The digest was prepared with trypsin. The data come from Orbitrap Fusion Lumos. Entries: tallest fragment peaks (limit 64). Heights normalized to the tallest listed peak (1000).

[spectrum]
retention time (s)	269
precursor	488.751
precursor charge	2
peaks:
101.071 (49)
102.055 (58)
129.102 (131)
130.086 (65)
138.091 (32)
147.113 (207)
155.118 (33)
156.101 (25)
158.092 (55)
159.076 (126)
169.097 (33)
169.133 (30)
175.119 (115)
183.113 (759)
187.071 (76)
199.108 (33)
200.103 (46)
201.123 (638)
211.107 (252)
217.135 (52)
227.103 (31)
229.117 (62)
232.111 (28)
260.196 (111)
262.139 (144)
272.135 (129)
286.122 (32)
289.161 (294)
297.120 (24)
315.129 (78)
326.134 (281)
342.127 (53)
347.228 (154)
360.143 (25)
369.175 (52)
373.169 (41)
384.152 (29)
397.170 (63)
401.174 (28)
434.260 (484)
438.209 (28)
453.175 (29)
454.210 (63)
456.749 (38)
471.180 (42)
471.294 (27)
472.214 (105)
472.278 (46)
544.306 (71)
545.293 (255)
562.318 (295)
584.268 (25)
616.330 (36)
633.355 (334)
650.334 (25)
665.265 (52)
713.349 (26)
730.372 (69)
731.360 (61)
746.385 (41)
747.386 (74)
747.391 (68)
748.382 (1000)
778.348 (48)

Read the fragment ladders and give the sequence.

At charge 2+, a precursor m/z of 488.751 gives a neutral mass of 975.487 Da.

y-ion series, C-terminus onward, starting at 19.018 (water plus a proton):
y1 147.113: +128.095 = K
y2 260.196: +113.083 = L/I
y3 347.228: +87.032 = S
y4 434.260: +87.032 = S
y5 562.318: +128.058 = Q
y6 633.355: +71.037 = A
y7 748.382: +115.027 = D
MH+ minus the last y ion: 228.11 = a gap (could be D + L/I, or E + V, or M + P, in either order)

Sequence with mass gaps: (228.11 Da)DAQSSLK. L stands for leucine or isoleucine, which have the same mass.

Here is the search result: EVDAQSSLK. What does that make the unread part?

The gap of 228.11 is EV, calculated 228.111.
Whole peptide: calculated 975.487 Da, measured 975.487.

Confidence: very high
Fragment assignments:
748.382,y7
201.123,a2
434.260,y4
633.355,y6
562.318,y5
326.134,b3-H2O
545.293,y5-NH3
211.107,b2-H2O
147.113,y1
347.228,y3
129.102,y1-H2O
159.076,int DA-CO
260.196,y2
315.129,int DAQ
187.071,int DA
544.306,y5-H2O
730.372,y7-H2O
130.086,y1-NH3
397.170,b4-H2O
229.117,b2
731.360,y7-NH3
102.055,a1
101.071,immonium Q
200.103,int AQ
616.330,y6-NH3